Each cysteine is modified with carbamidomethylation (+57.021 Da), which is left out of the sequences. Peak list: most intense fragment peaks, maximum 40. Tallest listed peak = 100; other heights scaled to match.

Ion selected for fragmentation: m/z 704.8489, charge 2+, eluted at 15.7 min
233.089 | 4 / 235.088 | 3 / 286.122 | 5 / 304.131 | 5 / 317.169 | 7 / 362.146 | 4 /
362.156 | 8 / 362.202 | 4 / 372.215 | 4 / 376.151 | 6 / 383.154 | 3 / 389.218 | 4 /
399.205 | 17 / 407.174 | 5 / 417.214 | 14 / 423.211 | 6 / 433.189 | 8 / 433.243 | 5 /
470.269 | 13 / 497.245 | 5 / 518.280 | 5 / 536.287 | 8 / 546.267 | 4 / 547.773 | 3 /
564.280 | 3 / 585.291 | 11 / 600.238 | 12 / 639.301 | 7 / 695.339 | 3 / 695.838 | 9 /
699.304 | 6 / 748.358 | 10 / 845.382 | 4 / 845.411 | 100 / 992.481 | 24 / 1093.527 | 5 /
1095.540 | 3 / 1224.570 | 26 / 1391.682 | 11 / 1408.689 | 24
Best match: IAMTFPYDSHVK
Probability correct: 99%
Lower-ranked matches: none close
Calculated mass: 1407.6857 Da; Matched intensity: 78%; Taxon: Saccharomyces cerevisiae; Precursor neutral mass: 1407.683 Da; Order not fixed by the main ion series: I1-A2, S9-K12
Fragment annotation:
y(7) 845.411
y(10) 1224.570
y(8) 992.481
p 1408.689
b(4)-H2O 399.205
b(4) 417.214
y(4) 470.269
PYDSH internal 600.238
y(5) 585.291
y(6) 748.358
p-H2O(2+) 695.838
a(5) 536.287
y(11)-H2O(2+) 639.301
y(7)(2+) 423.211
PYD internal 376.151
PYDSHV internal 699.304
AMT-H2O internal 286.122
y(9) 1093.527
AMT internal 304.131
a(4) 389.218
b(5)-H2O 546.267
b(5) 564.280

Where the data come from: Species sampled: Saccharomyces cerevisiae. Isolated vacuoles digested with the iST kit; label-free DDA-PASEF on a timsTOF Pro; searched against UniProt yeast with PEAKS Studio X at 1% FDR. Sample details: strain: BY4741; material: isolated vacuoles; genotype: vps35 deletion; time: stationary phase. Digestion: trypsin. Instrument for these spectra: timsTOF Pro.